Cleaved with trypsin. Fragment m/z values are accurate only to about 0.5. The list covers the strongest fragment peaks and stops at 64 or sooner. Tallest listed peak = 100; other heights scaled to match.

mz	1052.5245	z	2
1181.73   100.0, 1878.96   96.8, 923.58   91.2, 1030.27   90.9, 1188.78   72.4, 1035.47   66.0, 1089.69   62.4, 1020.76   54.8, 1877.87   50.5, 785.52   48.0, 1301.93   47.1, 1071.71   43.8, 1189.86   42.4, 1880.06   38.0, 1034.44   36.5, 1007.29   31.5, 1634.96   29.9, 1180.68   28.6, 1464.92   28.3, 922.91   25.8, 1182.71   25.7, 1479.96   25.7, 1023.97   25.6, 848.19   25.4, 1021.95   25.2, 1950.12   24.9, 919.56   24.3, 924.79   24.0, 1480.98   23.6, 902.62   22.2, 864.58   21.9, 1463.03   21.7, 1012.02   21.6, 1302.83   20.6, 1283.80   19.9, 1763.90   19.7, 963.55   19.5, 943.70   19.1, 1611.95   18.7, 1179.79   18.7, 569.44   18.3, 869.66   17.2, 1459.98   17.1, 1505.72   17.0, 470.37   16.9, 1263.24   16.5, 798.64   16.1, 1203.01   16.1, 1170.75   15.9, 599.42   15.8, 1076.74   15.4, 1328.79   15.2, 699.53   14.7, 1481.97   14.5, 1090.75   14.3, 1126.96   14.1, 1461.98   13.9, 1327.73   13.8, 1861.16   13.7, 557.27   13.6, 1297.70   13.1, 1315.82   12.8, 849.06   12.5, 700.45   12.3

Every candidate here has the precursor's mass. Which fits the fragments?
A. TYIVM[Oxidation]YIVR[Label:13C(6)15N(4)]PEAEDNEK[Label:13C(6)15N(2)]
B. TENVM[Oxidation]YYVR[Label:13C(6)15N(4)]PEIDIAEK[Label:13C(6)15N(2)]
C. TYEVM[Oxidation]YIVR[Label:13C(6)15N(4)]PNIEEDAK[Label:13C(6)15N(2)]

Choice C, TYEVM[Oxidation]YIVR[Label:13C(6)15N(4)]PNIEEDAK[Label:13C(6)15N(2)].

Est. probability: 0.99
Ion assignments:
- 470.37: y4
- 599.42: y5
- 923.58: y8
- 1089.69: y9
- 1188.78: y10
- 1301.93: y11
- 1464.92: y12
- 1611.95: y13
- 1181.73: b9
- 1634.96: b13
- 1763.90: b14
- 1878.96: b15
- 1950.12: b16
- 1170.75: y10-H2O
- 1283.80: y11-H2O
- 785.52: b6-H2O
- 1090.75: y9 isotope
- 1182.71: b9 isotope
- 1189.86: y10 isotope
- 1302.83: y11 isotope
- 1880.06: b15 isotope